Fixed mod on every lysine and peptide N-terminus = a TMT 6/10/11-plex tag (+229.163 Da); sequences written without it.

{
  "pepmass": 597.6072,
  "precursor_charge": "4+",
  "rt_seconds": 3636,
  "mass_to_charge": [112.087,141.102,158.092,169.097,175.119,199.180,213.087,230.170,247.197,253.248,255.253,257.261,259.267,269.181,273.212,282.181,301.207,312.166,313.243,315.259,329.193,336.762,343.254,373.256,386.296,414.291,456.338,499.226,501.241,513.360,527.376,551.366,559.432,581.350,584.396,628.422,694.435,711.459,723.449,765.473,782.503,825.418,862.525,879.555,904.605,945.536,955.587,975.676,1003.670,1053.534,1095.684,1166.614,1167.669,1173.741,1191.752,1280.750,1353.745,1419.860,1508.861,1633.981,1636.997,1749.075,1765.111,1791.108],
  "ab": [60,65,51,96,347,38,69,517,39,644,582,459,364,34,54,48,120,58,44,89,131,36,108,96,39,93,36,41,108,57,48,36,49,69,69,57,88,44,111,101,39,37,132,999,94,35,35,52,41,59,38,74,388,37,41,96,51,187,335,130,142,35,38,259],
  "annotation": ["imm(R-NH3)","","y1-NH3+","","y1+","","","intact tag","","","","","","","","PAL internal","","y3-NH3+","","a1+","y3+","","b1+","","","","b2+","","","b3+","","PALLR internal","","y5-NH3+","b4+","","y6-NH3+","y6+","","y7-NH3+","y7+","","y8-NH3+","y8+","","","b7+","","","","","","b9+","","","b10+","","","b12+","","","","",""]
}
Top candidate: IIGATNRPDIIDPALLRPGR (99%)
Modifications: only the fixed ones
Theoretical neutral mass: 2386.4012 Da
Matched intensity: 46%
Cleavages seen: 12 of 19
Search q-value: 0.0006
Order not shown by the fragments: T5-R7, P8-D9, I11-D12, L15-R17, P18-G19

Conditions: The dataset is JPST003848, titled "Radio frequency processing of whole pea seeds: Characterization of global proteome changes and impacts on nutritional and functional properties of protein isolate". Species of origin: Lathyrus oleraceus subsp. oleraceus. Sample conditions: material: seed protein isolate. The peptides result from digestion with trypsin. The peptides were measured on Q Exactive.